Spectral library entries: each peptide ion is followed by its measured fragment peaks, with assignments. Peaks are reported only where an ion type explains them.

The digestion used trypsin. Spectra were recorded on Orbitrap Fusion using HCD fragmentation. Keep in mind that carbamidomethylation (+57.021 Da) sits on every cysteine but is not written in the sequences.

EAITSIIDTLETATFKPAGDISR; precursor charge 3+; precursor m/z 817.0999
{173.092, 414} a2; {183.076, 298} b2-H2O; {201.087, 614} b2; {284.160, 212} internal-ITS-H2O; {302.172, 108} internal-ITS; {312.155, 245} internal-IDT-H2O; {314.171, 215} b3; {330.166, 186} internal-IDT;
{375.234, 242} y3; {397.207, 182} b4-H2O; {459.208, 164} internal-DTLE; {484.240, 175} b5-H2O; {696.856, 128} y13^2; {697.360, 137} y7-H2O; {715.371, 1000} y7; {803.921, 133} y15^2;
{843.468, 329} y8; {917.976, 207} y17^2; {990.535, 371} y9; {1091.582, 330} y10; {1162.615, 331} y11; {1263.669, 389} y12; {1392.703, 312} y13
Probability: 0.99

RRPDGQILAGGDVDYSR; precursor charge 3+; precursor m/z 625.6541
{136.075, 305} immonium Y; {157.108, 82} b2^2; {158.092, 121} y1-NH3; {175.119, 308} y1; {213.087, 109} internal-PD; {245.125, 129} y2-NH3; {263.148, 1000} b4^2; {291.658, 79} b5^2;
{301.114, 77} internal-DGQ; {347.175, 103} b6-NH3^2; {355.688, 629} b6^2; {412.231, 412} b7^2; {425.214, 950} y3; {468.772, 414} b8^2; {504.291, 209} b9^2; {508.264, 142} b4-NH3;
{525.290, 107} b4; {540.241, 173} y4; {565.284, 85} b5-NH3; {582.312, 78} b5; {618.825, 619} b12^2; {619.981, 147} parent-NH3^3; {639.310, 494} y5; {693.342, 438} b6-NH3;
{710.369, 85} b6; {717.363, 77} b14-NH3^2; {725.873, 579} b14^2; {726.374, 624} b14^2 M+1; {806.426, 265} b7-NH3; {811.358, 156} y7; {868.379, 692} y8; {939.416, 873} y9;
{1052.499, 359} y10; {1350.661, 222} y13; {1351.668, 224} y13 M+1
Probability: 0.99